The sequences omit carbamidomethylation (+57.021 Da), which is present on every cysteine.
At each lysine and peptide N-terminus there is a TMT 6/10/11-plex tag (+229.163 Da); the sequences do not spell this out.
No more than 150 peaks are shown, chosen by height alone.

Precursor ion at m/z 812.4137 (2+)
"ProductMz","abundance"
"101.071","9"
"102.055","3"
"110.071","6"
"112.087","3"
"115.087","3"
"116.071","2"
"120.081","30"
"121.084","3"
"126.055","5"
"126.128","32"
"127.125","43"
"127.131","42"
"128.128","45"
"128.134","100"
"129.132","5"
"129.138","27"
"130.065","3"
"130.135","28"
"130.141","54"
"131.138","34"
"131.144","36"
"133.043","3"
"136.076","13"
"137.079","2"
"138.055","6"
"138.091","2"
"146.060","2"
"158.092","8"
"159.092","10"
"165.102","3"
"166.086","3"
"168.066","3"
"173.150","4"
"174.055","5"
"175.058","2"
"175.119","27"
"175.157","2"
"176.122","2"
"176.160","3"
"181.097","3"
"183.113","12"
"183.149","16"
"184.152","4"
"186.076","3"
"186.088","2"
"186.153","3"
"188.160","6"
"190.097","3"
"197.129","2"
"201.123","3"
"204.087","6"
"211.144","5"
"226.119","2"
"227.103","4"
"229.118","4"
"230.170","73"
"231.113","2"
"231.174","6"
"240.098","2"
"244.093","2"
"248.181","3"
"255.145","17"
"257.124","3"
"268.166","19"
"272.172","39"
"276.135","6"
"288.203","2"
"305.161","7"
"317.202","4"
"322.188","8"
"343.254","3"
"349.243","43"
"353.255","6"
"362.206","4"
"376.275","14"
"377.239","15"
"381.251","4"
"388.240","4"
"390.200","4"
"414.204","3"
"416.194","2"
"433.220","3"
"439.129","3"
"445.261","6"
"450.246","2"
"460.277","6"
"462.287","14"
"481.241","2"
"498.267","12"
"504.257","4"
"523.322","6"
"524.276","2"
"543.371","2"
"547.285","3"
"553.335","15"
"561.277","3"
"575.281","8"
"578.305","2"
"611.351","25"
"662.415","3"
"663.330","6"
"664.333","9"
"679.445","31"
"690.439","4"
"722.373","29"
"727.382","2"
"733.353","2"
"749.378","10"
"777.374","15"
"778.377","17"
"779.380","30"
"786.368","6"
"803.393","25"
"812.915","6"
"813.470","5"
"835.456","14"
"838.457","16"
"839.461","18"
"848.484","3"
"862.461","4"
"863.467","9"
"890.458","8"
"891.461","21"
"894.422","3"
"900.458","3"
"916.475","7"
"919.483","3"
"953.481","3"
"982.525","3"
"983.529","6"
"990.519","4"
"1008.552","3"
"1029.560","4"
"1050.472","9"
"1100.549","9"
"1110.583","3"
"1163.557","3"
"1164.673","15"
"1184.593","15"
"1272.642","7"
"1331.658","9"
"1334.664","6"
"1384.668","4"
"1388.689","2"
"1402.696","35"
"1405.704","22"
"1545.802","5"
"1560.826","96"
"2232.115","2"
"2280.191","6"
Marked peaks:
| m/z | ion |
|---|---|
| 175.12 | y1 +R |
| 322.19 | y2 +F |
| 450.25 | y3 +Q |
| 578.31 | y4 +Q |
| 838.46 | y6 +LF |
| 953.48 | y7 +D |
| 1100.55 | y8 +F |
| 377.24 | b1 +F |
| 524.28 | b2 +M(+15.99) |
| 786.37 | b4 +FD |
| 158.09 | y1-NH3 |
| 305.16 | y2-NH3 |
| 433.22 | y3-NH3 |
| 561.28 | y4-NH3 |
| 460.28 | b2-CH4SO |
| 722.37 | b4-CH4SO |
| 835.46 | b5-CH4SO |
| 982.53 | b6-CH4SO |
| 1110.58 | b7-CH4SO |
| 349.24 | a1 |
| 101.07 | imm Q |
| 112.09 | imm R-NH3 |
| 120.08 | imm F |
| 230.17 | cleaved tag |
| 126.13 | reporter ion |
| 127.13 | reporter ion |
| 127.13 | reporter ion |
| 128.13 | reporter ion |
| 128.13 | reporter ion |
| 129.13 | reporter ion |
| 129.14 | reporter ion |
| 130.14 | reporter ion |
| 130.14 | reporter ion |
| 131.14 | reporter ion |
| 131.14 | reporter ion |
| 121.08 | imm F M+1 |
| 176.12 | y1 M+1 |
| 231.17 | cleaved tag M+1 |
Proposed peptide: FM(+15.99)FDLFQQFR
Confidence in the match: 0.99
Alternative assignments: none found
Elemental formula: C75[13C]4H111N16[15N]O18S; Precursor error: +0.6 ppm; Cleavages seen: 8 of 9; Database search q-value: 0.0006; Measured neutral mass: 1622.813 Da; Order not fixed by the main ion series: L5-F6

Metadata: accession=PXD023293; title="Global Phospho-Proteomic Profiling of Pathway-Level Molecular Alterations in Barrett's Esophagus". This one is from Homo sapiens. The sample: material: esophageal biopsy; multiplexed: Barrett's esophagus, paired adjacent normal and non-Barrett's control biopsies. Protease for the digest: trypsin. Measurements were performed with Q Exactive HF-X as the instrument. These are deconvoluted peaks, so an ion of higher charge, the precursor included, can appear at its 1+ m/z.